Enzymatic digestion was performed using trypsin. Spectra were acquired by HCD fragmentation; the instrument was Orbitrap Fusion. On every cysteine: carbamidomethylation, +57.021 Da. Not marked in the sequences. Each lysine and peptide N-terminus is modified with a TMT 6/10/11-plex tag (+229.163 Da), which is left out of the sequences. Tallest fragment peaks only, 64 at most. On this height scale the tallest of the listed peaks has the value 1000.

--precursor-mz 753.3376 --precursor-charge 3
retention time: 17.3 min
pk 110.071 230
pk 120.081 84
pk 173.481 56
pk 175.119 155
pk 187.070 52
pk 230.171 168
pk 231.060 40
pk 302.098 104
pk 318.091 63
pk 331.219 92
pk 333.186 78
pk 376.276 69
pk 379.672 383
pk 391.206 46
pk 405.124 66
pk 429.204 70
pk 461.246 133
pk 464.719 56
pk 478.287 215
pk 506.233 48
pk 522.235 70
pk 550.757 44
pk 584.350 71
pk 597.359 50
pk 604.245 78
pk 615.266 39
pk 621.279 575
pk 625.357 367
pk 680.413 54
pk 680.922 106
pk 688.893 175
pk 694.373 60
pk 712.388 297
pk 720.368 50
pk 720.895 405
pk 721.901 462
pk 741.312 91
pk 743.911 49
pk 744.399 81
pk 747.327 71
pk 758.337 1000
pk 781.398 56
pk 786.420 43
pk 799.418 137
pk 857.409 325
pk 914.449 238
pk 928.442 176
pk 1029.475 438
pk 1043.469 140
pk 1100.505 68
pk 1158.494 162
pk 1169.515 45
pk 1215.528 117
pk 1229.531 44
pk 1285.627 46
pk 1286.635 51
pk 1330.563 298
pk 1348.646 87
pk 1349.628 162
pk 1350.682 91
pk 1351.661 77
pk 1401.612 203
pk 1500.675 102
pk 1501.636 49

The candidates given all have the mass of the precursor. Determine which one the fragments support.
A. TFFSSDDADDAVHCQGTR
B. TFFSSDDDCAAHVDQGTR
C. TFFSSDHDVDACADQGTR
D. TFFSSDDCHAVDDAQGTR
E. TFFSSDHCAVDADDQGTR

Which one? A, TFFSSDDADDAVHCQGTR.

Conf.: 0.99
Explained peaks: 758.337 y6 | 621.279 y5 | 1029.475 b7 | 379.672 y6(2+) | 625.357 b3 | 857.409 y7 | 1330.563 b10 | 712.388 b4 | 914.449 b6 | 110.071 Imm-H | 478.287 b2 | 1401.612 b11 | 928.442 y8 | 230.171 whole tag | 1158.494 y10 | 175.119 y1 | 1043.469 y9 | 799.418 b5 | 461.246 y4 | 1215.528 b9 | 302.098 int. DDA | 1500.675 b12 | 331.219 b1 | 741.312 y6-NH3 | 120.081 Imm-F | 604.245 y5-NH3 | 333.186 y3 | 747.327 prec-H2O(3+) | 522.235 y9(2+) | 429.204 y7(2+) | 1100.505 b8 | 405.124 int. SSDD | 318.091 int. SDD | 694.373 b4-H2O | 464.719 y8(2+) | 781.398 b5-H2O | 187.070 int. DA | 597.359 a3 | 1229.531 y11 | 231.060 int. DD | 615.266 y11(2+)